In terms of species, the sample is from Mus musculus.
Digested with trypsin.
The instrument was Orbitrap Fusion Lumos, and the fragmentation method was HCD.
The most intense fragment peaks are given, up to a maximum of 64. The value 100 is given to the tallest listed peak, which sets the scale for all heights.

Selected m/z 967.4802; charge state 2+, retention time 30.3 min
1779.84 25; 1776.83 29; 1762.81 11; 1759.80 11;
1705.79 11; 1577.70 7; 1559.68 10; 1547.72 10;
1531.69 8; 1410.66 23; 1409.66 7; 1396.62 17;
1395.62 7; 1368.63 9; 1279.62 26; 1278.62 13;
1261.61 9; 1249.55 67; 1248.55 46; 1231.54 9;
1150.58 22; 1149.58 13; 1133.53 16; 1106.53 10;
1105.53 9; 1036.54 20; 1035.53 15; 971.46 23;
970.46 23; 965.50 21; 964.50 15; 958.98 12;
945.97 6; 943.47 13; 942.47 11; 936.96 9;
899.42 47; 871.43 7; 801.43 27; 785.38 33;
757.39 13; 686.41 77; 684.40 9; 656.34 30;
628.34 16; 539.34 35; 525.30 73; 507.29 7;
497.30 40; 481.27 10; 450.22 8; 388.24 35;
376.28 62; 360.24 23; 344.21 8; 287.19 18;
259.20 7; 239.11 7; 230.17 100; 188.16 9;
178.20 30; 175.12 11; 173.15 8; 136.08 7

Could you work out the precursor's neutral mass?
1932.946 Da, which is the difference m/z − 1.00728 multiplied by 2.

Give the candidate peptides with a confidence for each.
[TMT6plex]-GTHMENAYDFYK[TMT6plex] - high, 99%

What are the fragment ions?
{"376.28": "y1", "539.34": "y2", "686.41": "y3", "801.43": "y4", "964.50": "y5", "1035.53": "y6", "1149.58": "y7", "1278.62": "y8", "1409.66": "y9", "287.19": "b1", "388.24": "b2", "525.30": "b3", "656.34": "b4", "785.38": "b5", "899.42": "b6", "450.22": "b6(2+)", "970.46": "b7", "1133.53": "b8", "1248.55": "b9", "1395.62": "b10", "507.29": "b3-H2O", "1231.54": "b9-NH3", "259.20": "a1", "360.24": "a2", "497.30": "a3", "628.34": "a4", "757.39": "a5", "871.43": "a6", "942.47": "a7", "1105.53": "a8", "239.11": "int(TH)", "136.08": "imm. Y", "230.17": "cleaved tag", "943.47": "a7 iso1", "971.46": "b7 iso1", "1036.54": "y6 iso1", "1106.53": "a8 iso1", "1249.55": "b9 iso1"}